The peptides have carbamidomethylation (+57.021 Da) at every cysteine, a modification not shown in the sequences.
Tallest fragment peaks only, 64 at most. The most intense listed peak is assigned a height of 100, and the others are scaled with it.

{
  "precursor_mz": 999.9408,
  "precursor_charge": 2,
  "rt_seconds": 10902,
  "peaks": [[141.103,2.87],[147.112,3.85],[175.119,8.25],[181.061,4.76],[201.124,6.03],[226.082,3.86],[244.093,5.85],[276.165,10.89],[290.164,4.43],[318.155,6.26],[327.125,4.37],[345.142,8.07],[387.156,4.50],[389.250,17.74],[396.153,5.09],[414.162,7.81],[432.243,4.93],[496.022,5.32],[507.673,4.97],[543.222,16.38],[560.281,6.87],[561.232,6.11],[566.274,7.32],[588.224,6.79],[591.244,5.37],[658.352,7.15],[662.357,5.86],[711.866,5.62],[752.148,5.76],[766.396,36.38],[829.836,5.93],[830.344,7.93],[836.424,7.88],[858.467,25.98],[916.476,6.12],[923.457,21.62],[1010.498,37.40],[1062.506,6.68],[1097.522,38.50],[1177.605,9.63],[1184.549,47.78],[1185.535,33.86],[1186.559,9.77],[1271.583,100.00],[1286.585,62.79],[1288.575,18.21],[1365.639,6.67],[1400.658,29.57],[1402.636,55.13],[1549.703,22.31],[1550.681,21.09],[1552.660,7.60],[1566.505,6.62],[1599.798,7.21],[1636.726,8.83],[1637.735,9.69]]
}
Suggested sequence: SSSTSFMSSSSSSSSWLTR, 99%
Molecular formula: C81H127N23O34S; Calculated monoisotopic mass: 1997.8636 Da; Protein: Emerin (EMD, P50402); Location: 185-203; Taxon: Homo sapiens; Neutral mass: 1997.867 Da
Annotation:
175.12,y1
244.09,b3-H2O
276.17,y2
345.14,b4-H2O
389.25,y3
662.36,y5
836.42,y7
923.46,y8
1010.50,y9
1097.52,y10
1184.55,y11
1271.58,y12
1402.64,y13
1549.70,y14
1636.73,y15
1637.74,y15 isotope

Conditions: The biological material was derived from Homo sapiens. Sample conditions: material: peripheral blood mononuclear cell nuclear extract; treatment: none (nuclear proteome); extract: nuclear extract, FASP digest; method: label-free, SAX fractionation; fraction: SAX pH 8. Precursor fragmentation: HCD.